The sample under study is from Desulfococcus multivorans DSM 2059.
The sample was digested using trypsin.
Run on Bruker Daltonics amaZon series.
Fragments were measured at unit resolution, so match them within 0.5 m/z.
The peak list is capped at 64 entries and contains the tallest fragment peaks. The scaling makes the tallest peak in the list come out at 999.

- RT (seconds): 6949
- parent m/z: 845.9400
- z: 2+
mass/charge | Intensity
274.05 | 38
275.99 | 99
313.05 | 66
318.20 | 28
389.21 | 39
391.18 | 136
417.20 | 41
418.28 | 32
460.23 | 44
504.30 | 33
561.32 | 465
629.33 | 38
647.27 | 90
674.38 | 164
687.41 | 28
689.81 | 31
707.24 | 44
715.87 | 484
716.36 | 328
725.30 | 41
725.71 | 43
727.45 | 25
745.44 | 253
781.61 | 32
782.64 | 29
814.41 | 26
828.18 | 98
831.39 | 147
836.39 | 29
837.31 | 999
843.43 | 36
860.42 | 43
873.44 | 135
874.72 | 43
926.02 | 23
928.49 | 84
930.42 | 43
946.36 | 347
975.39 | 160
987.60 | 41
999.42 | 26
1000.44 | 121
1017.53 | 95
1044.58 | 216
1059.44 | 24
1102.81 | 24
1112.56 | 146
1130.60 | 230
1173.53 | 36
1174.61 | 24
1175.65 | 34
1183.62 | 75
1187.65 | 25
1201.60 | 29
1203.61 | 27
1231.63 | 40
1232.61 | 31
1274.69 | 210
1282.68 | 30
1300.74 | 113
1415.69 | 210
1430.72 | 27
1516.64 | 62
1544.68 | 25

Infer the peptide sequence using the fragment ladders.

The precursor appears at m/z 845.9400 with charge 2+; its neutral mass is 1689.865 Da.

The y ions, taken from the C-terminus, build up from water plus a proton (19.018):
y2 275.99: +256.97 = possibly A + W, or C(+57.02) + P, or E + K/Q, or R + T (order not shown)
y3 391.18: +115.19 = D
y4 504.30: +113.12 = L/I
y5 561.32: +57.02 = G
y6 674.38: +113.06 = L/I
y7 745.44: +71.06 = A
y? 873.44: +128.00 = possibly K/Q, or A + G (order not shown)
y? 987.60: +114.16 = N
y? 1044.58: +56.98 = G
y? 1173.53: +128.95 = E
y? 1274.69: +101.16 = T
y? 1430.72: +156.03 = possibly R, or G + V (order not shown)
What remains between the final y ion and the whole peptide (MH+)? 260.15 = possibly E + M, or F + L/I, or L/I + M(+15.99), or P + Y (order not shown)

The b-ion series, read from the N-terminus, with a start of 1.007 (one proton):
b? 318.20: +317.19 = possibly M + W (order not shown)
b? 417.20: +99.00 = V
b? 647.27: +230.07 = possibly D + D, or E + T, or M + V (order not shown)
b? 946.36: +299.09 = possibly L/I + W (order not shown)
b? 1017.53: +71.17 = A
b? 1130.60: +113.07 = L/I
b? 1187.65: +57.05 = G
b? 1300.74: +113.09 = L/I
b? 1415.69: +114.95 = D
b? 1544.68: +128.99 = E
Delta mass, final b ion to full peptide (MH+ minus water): 128.18 = K/Q

Given the precursor mass, the b ion at 318.20 and the y ion at 1430.72 break bonds that are 57.04 apart: G

What the steps support is [260.15 Da]GVTEGN[128.00 Da]ALGLDE(K/Q); they leave the rest open. L stands for leucine or isoleucine, which have the same mass.

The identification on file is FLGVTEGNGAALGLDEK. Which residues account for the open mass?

260.15 = FL (calculated 260.152)
128.00 = GA (calculated 128.059)
The peptide's calculated mass is 1689.857 Da.

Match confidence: near certain, 99%
Fragment annotation: 275.99 y2, 391.18 y3, 504.30 y4, 561.32 y5, 674.38 y6, 745.44 y7, 873.44 y9, 987.60 y10, 1044.58 y11, 1173.53 y12, 1274.69 y13, 1430.72 y15, 715.87 y15 2+, 318.20 b3, 417.20 b4, 647.27 b6, 946.36 b10, 1017.53 b11, 1130.60 b12, 1187.65 b13, 1300.74 b14, 1415.69 b15, 1544.68 b16, 727.45 y7-H2O, 629.33 b6-H2O, 928.49 b10-H2O, 999.42 b11-H2O, 1000.44 b11-NH3, 1112.56 b12-H2O, 1282.68 b14-H2O, 389.21 a4, 837.31 p-H2O 2+, 1174.61 y12 isotope